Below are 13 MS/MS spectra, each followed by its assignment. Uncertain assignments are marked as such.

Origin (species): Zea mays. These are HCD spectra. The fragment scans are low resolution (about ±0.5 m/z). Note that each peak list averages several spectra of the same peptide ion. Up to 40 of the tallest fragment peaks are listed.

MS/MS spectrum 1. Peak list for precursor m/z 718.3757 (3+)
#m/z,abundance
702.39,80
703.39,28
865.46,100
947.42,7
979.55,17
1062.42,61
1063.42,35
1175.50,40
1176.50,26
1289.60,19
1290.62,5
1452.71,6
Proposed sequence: KFGEEIDQDLLYLISVDR (confidence 90%)
Assignments:
| m/z | ion |
|---|---|
| 865.46 | y7 |
| 702.39 | y6 |
| 1062.42 | b9 |
| 1175.50 | b10 |
| 1063.42 | b9 iso1 |
| 703.39 | y6 iso1 |
| 1176.50 | b10 iso1 |
| 947.42 | b8 |

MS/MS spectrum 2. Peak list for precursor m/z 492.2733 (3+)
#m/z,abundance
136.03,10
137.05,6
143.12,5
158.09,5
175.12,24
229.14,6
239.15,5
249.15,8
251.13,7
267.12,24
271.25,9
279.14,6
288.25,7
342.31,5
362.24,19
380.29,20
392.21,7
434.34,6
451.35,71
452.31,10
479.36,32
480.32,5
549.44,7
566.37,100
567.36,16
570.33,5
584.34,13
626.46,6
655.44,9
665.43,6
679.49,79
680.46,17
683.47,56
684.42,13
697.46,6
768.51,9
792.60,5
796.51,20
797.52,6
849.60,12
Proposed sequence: HELVFGIIDYLR (confidence 99%)
Assignments:
| m/z | ion |
|---|---|
| 566.37 | y4 |
| 679.49 | y5 |
| 451.35 | y3 |
| 683.47 | b6 |
| 479.36 | b4 |
| 175.12 | y1 |
| 267.12 | b2 |
| 796.51 | b7 |
| 380.29 | b3 |
| 362.24 | b3-H2O |
| 680.46 | y5 iso1 |
| 567.36 | y4 iso1 |
| 684.42 | b6 iso1 |
| 849.60 | y7 |
| 452.31 | y3 iso1 |
| 136.03 | Y immonium |
| 655.44 | a6 |
| 271.25 | y2-NH3 |
| 249.15 | b2-H2O |
| 549.44 | y4-NH3 |
| 288.25 | y2 |
| 665.43 | b6-H2O |
| 434.34 | y3-NH3 |
| 797.52 | b7 iso1 |
| 626.46 | b5 |
| 480.32 | b4 iso1 |
| 792.60 | y6 |
| 158.09 | y1-NH3 |
| 342.31 | b6^2 |
| 239.15 | a2 |

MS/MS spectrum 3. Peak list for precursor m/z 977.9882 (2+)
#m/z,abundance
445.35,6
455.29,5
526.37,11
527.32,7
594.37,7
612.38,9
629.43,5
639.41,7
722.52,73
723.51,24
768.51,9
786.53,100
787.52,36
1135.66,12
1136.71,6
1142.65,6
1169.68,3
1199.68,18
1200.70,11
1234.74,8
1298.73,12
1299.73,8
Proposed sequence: GWDQGIVGGEGIPPM(+15.99)LAGGK (confidence 90%)
Assignments:
| m/z | ion |
|---|---|
| 786.53 | y8 |
| 787.52 | y8 iso1 |
| 1199.68 | y13 |
| 1298.73 | y14 |
| 526.37 | b5-H2O |
| 1200.70 | y13 iso1 |
| 768.51 | y8-H2O |
| 1299.73 | y14 iso1 |
| 639.41 | b6-H2O |
| 445.35 | y5 |
| 1142.65 | y12 |
| 629.43 | a6 |
| 1169.68 | b12 |

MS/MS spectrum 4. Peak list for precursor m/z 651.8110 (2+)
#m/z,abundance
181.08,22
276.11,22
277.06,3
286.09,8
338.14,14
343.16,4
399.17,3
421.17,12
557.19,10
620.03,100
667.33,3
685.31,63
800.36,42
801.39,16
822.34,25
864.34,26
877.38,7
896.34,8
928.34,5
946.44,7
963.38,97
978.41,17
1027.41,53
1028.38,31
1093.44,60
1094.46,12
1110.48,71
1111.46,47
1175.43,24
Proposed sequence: KFYDGM(+15.99)EIQR (confidence 60%)
Assignments:
| m/z | ion |
|---|---|
| 1110.48 | b9-H2O |
| 1027.41 | y8 |
| 1111.46 | b9-H2O iso1 |
| 1028.38 | y8 iso1 |
| 864.34 | y7 |
| 276.11 | b2 |
| 338.14 | y5-H2O^2 or y5-NH3^2 |
| 421.17 | b3-H2O |
| 286.09 | y2-NH3 |
| 399.17 | y3-NH3 |

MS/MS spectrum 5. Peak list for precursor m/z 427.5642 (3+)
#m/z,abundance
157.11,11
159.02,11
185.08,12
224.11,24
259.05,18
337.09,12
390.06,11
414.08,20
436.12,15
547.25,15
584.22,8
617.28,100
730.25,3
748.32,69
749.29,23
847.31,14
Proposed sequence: HIGKPMEEIAR (confidence 90%)
Assignments:
| m/z | ion |
|---|---|
| 617.28 | y5 |
| 748.32 | y6 |
| 749.29 | y6 iso1 |
| 414.08 | y7-H2O^2 |
| 436.12 | b4 |
| 157.11 | y1-H2O |
| 730.25 | y6-H2O |

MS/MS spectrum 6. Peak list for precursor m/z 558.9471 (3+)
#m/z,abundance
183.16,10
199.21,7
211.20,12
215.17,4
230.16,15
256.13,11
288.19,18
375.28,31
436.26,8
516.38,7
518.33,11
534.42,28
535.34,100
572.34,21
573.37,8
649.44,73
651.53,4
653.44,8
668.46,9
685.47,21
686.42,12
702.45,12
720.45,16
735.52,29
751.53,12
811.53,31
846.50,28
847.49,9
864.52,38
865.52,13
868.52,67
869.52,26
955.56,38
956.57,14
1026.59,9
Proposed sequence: HSVPLDASGLYC(+57.02)SLR (confidence 99%)
Assignments:
| m/z | ion |
|---|---|
| 535.34 | y4 |
| 649.44 | b6 |
| 868.52 | y7 |
| 864.52 | b9 |
| 955.56 | y8 |
| 375.28 | y3 |
| 811.53 | y6 |
| 846.50 | b9-H2O |
| 534.42 | b5 |
| 869.52 | y7 iso1 |
| 685.47 | b13-H2O^2 |
| 288.19 | y2 |
| 720.45 | b7 |
| 956.57 | y8 iso1 |
| 865.52 | b9 iso1 |
| 211.20 | b4^2 |
| 702.45 | b7-H2O |
| 518.33 | y4-NH3 |
| 847.49 | b9-H2O iso1 |
| 1026.59 | y9 |
| 516.38 | b5-H2O |

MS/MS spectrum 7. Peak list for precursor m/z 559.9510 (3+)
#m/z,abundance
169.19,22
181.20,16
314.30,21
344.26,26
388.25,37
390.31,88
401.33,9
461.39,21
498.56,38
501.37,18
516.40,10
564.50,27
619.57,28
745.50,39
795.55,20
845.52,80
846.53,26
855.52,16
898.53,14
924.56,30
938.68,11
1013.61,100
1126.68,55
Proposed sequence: FQFELAPTYTHAPR (confidence 60%)
Assignments:
| m/z | ion |
|---|---|
| 1013.61 | y9 |
| 845.52 | y7 |
| 1126.68 | y10 |
| 498.56 | y9-H2O^2 |
| 924.56 | y8-H2O |
| 619.57 | y11-H2O^2 |
| 846.53 | y7 iso1 |

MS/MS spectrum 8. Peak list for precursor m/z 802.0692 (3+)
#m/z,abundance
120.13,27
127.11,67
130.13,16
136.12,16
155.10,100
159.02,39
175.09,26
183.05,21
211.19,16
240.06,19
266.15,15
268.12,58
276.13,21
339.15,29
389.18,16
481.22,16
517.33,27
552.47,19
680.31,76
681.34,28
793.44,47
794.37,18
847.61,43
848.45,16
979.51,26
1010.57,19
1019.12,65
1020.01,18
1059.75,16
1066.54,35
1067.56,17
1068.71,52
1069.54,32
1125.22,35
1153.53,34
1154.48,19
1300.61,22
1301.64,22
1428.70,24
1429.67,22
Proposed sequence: GPLVDEVHQQ(+0.98)FSSWIYQITR (confidence 60%); or GPLVDEVHQ(+0.98)QFSSWIYQITR (confidence 40%)
The site of the modification is ambiguous.
Assignments (best match):
| m/z | ion |
|---|---|
| 155.10 | b2 |
| 680.31 | y5 |
| 127.11 | a2 |
| 1019.12 | y16^2 |
| 268.12 | b3 |
| 1068.71 | y17^2 |
| 793.44 | y6 |
| 159.02 | W immonium |
| 1066.54 | y8 |
| 1125.22 | y18^2 |
| 1153.53 | y9 |
| 339.15 | a4 |
| 681.34 | y5 iso1 |
| 120.13 | F immonium |
| 517.33 | y4 |
| 979.51 | y7 |
| 175.09 | y1 |
| 1300.61 | y10 |
| 1301.64 | y10 iso1 |
| 276.13 | y2 |
| 1154.48 | y9 iso1 |
| 240.06 | a3 |
| 1010.57 | y16-H2O^2 |
| 794.37 | y6 iso1 |
| 1067.56 | y8 iso1 |
| 136.12 | Y immonium |
| 389.18 | y3 |

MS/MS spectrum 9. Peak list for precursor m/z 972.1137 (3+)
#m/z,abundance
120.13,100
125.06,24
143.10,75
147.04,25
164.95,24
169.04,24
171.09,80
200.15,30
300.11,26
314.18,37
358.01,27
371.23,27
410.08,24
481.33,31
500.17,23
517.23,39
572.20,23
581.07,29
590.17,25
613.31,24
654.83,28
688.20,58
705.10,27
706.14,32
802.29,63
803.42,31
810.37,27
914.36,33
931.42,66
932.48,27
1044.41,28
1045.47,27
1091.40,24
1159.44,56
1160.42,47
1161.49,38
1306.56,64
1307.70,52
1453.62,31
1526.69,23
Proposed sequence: GLEPSEFEDSVAQ(+0.98)AFFDLENGNQELK (confidence 55%); or GLEPSEFEDSVAQAFFDLEN(+0.98)GNQELK (confidence 40%)
The site of the modification is ambiguous.
Assignments (best match):
| m/z | ion |
|---|---|
| 120.13 | F immonium |
| 171.09 | b2 |
| 143.10 | a2 |
| 931.42 | y8 |
| 1306.56 | y11 |
| 802.29 | y7 |
| 688.20 | y6 |
| 1159.44 | y10 |
| 1307.70 | y11 iso1 |
| 1160.42 | y10 iso1 |
| 517.23 | y4 |
| 914.36 | y8-NH3 |
| 1453.62 | y12 |
| 803.42 | y7 iso1 |
| 1044.41 | y9 |
| 371.23 | y3-H2O |
| 932.48 | y8 iso1 |
| 300.11 | b3 |
| 147.04 | y1 |
| 613.31 | b6 or y5-H2O |
| 1091.40 | b10 |
| 500.17 | y4-NH3 |

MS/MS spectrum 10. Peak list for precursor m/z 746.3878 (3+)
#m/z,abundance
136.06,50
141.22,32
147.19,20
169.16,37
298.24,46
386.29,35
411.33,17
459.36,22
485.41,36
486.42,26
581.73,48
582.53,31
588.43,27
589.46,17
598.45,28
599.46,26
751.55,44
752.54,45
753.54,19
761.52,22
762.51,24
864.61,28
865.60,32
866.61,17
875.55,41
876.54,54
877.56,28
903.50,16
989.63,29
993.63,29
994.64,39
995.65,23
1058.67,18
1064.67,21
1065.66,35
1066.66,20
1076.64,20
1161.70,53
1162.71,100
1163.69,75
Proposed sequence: FTHVLYN(+0.98)LSPAELYEQAIK (confidence 98%)
Assignments:
| m/z | ion |
|---|---|
| 876.54 | b7 |
| 1161.70 | y10 |
| 136.06 | Y immonium |
| 581.73 | y10^2 |
| 751.55 | y6 |
| 485.41 | b4 |
| 386.29 | b3 |
| 993.63 | y8 |
| 989.63 | b8 or b17^2 |
| 864.61 | y7 |
| 598.45 | b5 |
| 877.56 | b7 iso1 |
| 588.43 | y5 |
| 459.36 | y4 |
| 761.52 | b6 |
| 1064.67 | y9 |
| 1076.64 | b9 |
| 147.19 | y1 |
| 1058.67 | b9-H2O |

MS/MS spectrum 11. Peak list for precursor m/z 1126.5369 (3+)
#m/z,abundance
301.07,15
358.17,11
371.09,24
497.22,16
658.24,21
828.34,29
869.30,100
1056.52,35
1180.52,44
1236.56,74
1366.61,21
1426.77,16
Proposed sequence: KSEEAVLADLAWLGLDWDEGPDVGGDFGPYR (confidence 60%)
Assignments:
| m/z | ion |
|---|---|
| 1236.56 | y12 |
| 1056.52 | b10 |
| 828.34 | b8 |
| 1426.77 | b13 |

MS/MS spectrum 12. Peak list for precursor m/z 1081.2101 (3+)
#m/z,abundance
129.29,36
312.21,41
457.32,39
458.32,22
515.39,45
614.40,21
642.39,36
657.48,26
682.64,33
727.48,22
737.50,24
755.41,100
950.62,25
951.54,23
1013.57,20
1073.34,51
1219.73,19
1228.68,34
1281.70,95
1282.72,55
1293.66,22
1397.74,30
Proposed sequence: GAC(+57.02)HSEIPVDIIAQLQLDPTSGTADHPAISK (confidence 60%)
Assignments:
| m/z | ion |
|---|---|
| 755.41 | b7 |
| 1281.70 | y13 |
| 1282.72 | y13 iso1 |
| 515.39 | y5 |
| 129.29 | b2 or y1-H2O |
| 642.39 | b6 |
| 682.64 | b13^2 |
| 737.50 | b14-H2O^2 or b7-H2O |
| 727.48 | a7 |
| 614.40 | a6 |

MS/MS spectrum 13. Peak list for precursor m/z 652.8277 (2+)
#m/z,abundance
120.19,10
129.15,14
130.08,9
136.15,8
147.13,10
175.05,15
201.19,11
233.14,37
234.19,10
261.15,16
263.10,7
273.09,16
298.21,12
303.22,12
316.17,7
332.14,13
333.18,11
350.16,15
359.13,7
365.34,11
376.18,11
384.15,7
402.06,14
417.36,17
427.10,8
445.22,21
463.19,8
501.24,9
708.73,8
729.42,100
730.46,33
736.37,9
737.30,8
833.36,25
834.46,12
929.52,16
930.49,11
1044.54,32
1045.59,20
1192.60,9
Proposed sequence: IFDSLPAEEQR (confidence 99%)
Assignments:
| m/z | ion |
|---|---|
| 729.42 | y6 |
| 233.14 | a2 |
| 730.46 | y6 iso1 |
| 1044.54 | y9 |
| 445.22 | b4-H2O |
| 1045.59 | y9 iso1 |
| 261.15 | b2 |
| 929.52 | y8 |
| 175.05 | y1 |
| 303.22 | y2 |
| 930.49 | y8 iso1 |
| 376.18 | b3 |
| 365.34 | y6^2 |
| 120.19 | F immonium |
| 463.19 | b4 |
| 359.13 | b3-NH3 |